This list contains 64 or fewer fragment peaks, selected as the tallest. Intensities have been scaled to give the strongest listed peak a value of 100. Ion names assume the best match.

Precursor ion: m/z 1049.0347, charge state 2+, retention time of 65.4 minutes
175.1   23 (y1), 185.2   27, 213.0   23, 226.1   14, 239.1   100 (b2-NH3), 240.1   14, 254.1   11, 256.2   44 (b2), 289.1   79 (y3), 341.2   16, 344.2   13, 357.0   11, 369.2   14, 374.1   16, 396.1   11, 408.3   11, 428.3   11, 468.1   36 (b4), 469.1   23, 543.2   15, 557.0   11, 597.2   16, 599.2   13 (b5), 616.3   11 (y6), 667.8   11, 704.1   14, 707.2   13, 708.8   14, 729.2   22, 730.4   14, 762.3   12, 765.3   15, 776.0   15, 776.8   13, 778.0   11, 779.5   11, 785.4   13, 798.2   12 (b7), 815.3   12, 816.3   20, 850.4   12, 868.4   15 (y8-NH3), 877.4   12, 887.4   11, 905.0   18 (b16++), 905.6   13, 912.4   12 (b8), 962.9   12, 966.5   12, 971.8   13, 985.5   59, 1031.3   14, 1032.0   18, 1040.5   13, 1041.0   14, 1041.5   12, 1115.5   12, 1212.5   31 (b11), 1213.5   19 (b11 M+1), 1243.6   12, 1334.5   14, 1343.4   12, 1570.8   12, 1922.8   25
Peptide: VRPDMAQNNADRLVIDGGR (prob. 99%)
Modifications: none; Theoretical neutral mass: 2096.0545 Da; Error: +0.2 ppm; Intensity explained: 35%; Bonds covered: 9 of 18; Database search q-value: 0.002; Organism: Escherichia coli; Observed mass: 2096.055 Da

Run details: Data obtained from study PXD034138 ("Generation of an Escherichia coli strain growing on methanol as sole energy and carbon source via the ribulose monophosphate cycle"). The specimen is from Escherichia coli. Enzyme: trypsin. MS/MS acquired on Orbitrap Fusion Lumos. MS2 resolution: low (0.5 m/z tolerance).